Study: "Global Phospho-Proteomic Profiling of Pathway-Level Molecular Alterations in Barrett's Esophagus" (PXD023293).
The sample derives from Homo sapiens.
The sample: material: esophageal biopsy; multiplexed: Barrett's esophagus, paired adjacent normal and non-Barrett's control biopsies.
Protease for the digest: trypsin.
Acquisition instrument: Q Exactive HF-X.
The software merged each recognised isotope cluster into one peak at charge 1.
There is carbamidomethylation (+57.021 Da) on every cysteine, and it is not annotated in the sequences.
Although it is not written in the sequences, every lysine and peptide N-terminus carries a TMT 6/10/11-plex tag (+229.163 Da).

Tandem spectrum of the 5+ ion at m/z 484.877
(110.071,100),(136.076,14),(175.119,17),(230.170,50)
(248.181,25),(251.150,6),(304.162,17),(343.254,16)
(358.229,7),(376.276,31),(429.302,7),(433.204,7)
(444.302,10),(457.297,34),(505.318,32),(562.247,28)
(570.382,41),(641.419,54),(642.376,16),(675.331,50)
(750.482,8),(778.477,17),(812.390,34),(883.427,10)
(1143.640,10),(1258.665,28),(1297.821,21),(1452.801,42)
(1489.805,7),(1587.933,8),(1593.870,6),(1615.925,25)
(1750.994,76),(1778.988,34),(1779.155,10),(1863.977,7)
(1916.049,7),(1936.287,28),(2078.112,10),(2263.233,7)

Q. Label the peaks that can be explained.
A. 376.276 [y1], 505.318 [y2], 642.376 [y3], 1489.805 [y8], 1863.977 [y11], 2078.112 [y13], 343.254 [b1], 444.302 [b2], 1143.640 [b8], 1258.665 [b9], 1615.925 [b10], 1778.988 [b11], 1916.049 [b12], 1587.933 [a10], 1750.994 [a11], 110.071 [Imm-H], 136.076 [Imm-Y], 230.170 [intact tag]

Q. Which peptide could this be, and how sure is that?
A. LTLSMRPDDKYHEK 99%

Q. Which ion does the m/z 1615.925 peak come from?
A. m/z 1615.925 is assigned as b10, that is, the first 10 residues (LTLSMRPDDK), charge 1+.

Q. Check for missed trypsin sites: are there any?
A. It contains 1, located after K10.